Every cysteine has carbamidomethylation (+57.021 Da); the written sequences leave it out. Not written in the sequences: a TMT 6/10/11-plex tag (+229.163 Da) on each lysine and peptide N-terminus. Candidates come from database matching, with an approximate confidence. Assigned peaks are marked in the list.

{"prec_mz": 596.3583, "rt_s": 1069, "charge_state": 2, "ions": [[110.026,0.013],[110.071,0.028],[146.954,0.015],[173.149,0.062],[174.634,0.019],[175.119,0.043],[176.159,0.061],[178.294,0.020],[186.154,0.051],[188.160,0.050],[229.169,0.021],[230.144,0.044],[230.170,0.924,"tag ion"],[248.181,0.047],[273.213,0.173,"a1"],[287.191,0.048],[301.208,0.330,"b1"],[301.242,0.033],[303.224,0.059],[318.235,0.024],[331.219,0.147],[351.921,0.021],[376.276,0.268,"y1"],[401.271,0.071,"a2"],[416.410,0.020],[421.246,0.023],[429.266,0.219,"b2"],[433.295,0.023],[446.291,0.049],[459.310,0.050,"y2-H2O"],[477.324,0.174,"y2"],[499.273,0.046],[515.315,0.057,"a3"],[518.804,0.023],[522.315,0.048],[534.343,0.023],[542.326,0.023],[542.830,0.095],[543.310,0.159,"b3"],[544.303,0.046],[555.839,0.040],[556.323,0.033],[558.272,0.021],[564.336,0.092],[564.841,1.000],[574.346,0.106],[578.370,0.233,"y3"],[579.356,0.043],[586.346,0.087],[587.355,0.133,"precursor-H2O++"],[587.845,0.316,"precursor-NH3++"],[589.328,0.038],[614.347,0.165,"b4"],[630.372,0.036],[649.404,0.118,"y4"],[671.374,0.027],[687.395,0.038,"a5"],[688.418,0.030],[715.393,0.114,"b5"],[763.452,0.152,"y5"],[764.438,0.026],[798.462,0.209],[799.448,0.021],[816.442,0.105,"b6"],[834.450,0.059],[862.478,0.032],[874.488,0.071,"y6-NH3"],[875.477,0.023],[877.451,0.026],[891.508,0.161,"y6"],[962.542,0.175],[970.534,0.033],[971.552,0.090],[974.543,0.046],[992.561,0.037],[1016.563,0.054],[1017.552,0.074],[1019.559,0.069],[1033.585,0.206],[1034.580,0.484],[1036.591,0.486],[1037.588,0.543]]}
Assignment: AQNATTK
Probability: 0.99
Modified residues: only the fixed ones
Formula: C45[13C]8H92N12[15N]2O16
Calculated monoisotopic mass: 1190.7025 Da
Bond coverage: 6 of 6

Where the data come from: Organisms in this study: Homo sapiens and Mus musculus. Recorded for this sample: method: TMT isobaric labelling, high pH reversed-phase fractionation, nanoLC-MS/MS DDA; fraction: fraction 10. Protease: trypsin. The fragments were produced by HCD.